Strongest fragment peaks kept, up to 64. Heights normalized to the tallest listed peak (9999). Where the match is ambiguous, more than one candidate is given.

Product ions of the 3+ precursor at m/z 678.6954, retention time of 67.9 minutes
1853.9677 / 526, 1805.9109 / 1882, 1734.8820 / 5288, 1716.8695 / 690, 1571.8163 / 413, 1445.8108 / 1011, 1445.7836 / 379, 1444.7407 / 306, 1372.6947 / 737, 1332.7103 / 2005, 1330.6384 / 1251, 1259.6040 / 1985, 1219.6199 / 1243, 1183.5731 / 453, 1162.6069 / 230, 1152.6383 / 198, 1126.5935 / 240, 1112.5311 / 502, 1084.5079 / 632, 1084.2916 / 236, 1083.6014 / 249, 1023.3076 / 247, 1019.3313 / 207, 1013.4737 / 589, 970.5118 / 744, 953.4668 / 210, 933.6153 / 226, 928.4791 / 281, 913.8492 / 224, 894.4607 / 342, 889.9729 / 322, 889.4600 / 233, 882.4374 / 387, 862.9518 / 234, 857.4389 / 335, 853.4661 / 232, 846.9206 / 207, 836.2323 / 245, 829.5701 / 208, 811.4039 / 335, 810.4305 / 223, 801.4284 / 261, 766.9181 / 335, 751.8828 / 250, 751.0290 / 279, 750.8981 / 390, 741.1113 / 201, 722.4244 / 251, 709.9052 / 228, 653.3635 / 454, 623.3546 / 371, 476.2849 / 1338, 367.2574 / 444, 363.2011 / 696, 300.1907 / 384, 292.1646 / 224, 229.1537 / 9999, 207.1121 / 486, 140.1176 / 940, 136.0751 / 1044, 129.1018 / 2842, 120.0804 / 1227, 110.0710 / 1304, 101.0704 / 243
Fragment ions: y(2) at 229.1537; y(3) at 300.1907; b(3) at 363.2011; b(4) at 476.2849; b(5) at 623.3546; b(6) at 722.4244; b(7) at 853.4661; b(10) at 1162.6069; b(11) at 1219.6199; b(12) at 1332.7103; b(13) at 1445.8108; b(14)++ at 766.9181; b(15)++ at 810.4305; b(16) at 1734.8820; b(17) at 1805.9109; b(15)-H2O++ at 801.4284; b(16)-H2O at 1716.8695; b(17)-H2O++ at 894.4607; a(2) at 207.1121; int YK at 292.1646; imm. H at 110.0710; imm. F at 120.0804; imm. Y at 136.0751
Interpretation: AYKIFVMATHGLLSSDAPL
Est. probability: 0.99
Modified residues: none; Precursor mass error: -0.6 ppm; Matched intensity: 61%; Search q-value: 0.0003; Neutral mass: 2033.064 Da; Residues the ladder does not order: A1-K3, A8-H10, P18-L19

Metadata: This one is from Bos taurus. Take into account that no protease digestion was applied to these peptides.